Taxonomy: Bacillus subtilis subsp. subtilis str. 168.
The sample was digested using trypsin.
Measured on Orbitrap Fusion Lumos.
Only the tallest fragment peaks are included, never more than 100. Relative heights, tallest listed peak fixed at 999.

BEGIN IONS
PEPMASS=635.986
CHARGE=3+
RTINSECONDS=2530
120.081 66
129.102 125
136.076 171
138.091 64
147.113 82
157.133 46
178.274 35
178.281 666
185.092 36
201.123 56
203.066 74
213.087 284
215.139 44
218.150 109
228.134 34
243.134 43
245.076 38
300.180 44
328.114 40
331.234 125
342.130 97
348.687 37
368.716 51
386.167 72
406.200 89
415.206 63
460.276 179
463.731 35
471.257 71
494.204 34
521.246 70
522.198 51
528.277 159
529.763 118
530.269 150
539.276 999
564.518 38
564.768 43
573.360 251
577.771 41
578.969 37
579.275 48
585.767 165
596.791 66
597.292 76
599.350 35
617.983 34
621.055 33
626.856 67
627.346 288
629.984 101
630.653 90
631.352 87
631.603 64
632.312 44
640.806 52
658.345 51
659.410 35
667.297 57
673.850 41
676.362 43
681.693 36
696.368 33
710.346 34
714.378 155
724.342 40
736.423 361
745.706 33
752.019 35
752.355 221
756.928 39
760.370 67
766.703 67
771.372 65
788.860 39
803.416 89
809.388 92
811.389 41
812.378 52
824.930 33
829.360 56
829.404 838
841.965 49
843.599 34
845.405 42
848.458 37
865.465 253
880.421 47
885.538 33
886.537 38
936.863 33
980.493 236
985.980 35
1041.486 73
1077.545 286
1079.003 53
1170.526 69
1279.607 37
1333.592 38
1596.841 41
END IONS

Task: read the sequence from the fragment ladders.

The precursor has m/z 635.986 and charge 3+, which gives a neutral mass of 1904.936 Da.

y ions in order from the C-terminus, measured from water plus a proton (19.018):
y1 147.113: +128.095 = K
y2 218.150: +71.037 = A
y3 331.234: +113.084 = L/I
y4 460.276: +129.042 = E
y5 573.360: +113.084 = L/I
y6 736.423: +163.063 = Y
y7 865.465: +129.042 = E
y8 980.493: +115.028 = D
y9 1077.545: +97.052 = P
y11 1279.607: +202.062 = a gap consistent with A + M, or C + V, or D + S
Gap between the last y ion and the whole peptide (MH+): 626.34 = an unread stretch

b ions in order from the N-terminus, measured from a proton (1.007):
b(n) 471.257: +470.250 = an unread stretch
b(n) 528.277: +57.020 = G
b(n) 627.346: +99.069 = V
b(n) 714.378: +87.032 = S
b(n) 829.404: +115.026 = D
b(n) 1041.486: +212.082 = a gap consistent with D + P
b(n) 1170.526: +129.040 = E
b(n) 1333.592: +163.066 = Y

Together the steps give <470.250>GVSDPDEYLELAK, with each open stretch written as its mass. L = Leu or Ile.

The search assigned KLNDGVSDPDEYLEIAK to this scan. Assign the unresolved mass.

Gap 470.250 -> KLND (470.249)
The whole peptide comes to 1904.937 Da, against 1904.936 measured.

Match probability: 0.99
Ions assigned:
539.276  y9++
829.404  b8
736.423  y6
627.346  b6
1077.545  y9
213.087  int. DP
865.465  y7
573.360  y5
980.493  y8
460.276  y4
136.076  immonium Y
585.767  b11++
528.277  b5
714.378  b7
530.269  y9-H2O++
331.234  y3
129.102  y1-H2O
218.150  y2
629.984  prec-H2O+++
342.130  int. PDE
406.200  b8-H2O++
147.113  y1
597.292  y10++ iso1
203.066  int. SD
1041.486  b10
386.167  int. NDGV
471.257  b4
521.246  b10++
1170.526  b11
596.791  y10++
415.206  b8++
667.297  b12++
201.123  y2-NH3
812.378  b8-NH3
368.716  y6++
880.421  b16++
215.139  int. LE-CO
243.134  int. LE
811.389  b8-H2O
328.114  int. DPD
1333.592  b12
245.076  int. DE
348.687  b7-H2O++
1279.607  y11
185.092  int. DP-CO
463.731  b9++
599.350  a6
228.134  int. LN
696.368  b7-H2O